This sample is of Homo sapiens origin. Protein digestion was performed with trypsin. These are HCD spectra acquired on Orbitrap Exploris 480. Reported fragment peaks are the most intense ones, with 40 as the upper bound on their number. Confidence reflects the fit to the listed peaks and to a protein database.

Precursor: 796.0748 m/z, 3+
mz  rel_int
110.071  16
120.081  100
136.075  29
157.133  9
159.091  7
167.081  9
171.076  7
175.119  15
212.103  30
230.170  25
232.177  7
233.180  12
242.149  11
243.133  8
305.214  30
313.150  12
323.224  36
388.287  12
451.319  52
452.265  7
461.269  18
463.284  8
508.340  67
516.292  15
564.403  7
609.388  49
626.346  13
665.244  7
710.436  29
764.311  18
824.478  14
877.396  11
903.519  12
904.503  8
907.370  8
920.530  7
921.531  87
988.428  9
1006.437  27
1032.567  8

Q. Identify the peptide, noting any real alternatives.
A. VTTM(ox)DAELEFAIQPNTTGK(tmtpro) [99%]

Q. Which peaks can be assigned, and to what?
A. [(451.319, "y(1)"), (508.340, "y(2)"), (609.388, "y(3)"), (710.436, "y(4)"), (824.478, "y(5)"), (921.531, "y(6)"), (461.269, "y(6)^2+"), (764.311, "b(7)"), (877.396, "b(8)"), (1006.437, "b(9)"), (903.519, "y(6)-H2O"), (904.503, "y(6)-NH3"), (452.265, "y(6)-H2O^2+"), (1032.567, "y(7)-NH3"), (516.292, "y(7)-H2O^2+"), (988.428, "b(9)-H2O"), (212.103, "int PN"), (242.149, "int IQ"), (243.133, "int EL"), (313.150, "int PNT"), (120.081, "imm. F"), (305.214, "tag ion")]

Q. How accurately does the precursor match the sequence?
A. By calculation the m/z is 796.0759, which means an error of -1.4 ppm.

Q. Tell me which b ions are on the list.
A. b7, b8 and b9.

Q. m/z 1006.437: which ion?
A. That peak, m/z 1006.437, is b(9): the first 9 residues (VTTMDAELE), charge 1+.

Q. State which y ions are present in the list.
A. y1, y2, y3, y4, y5 and y6.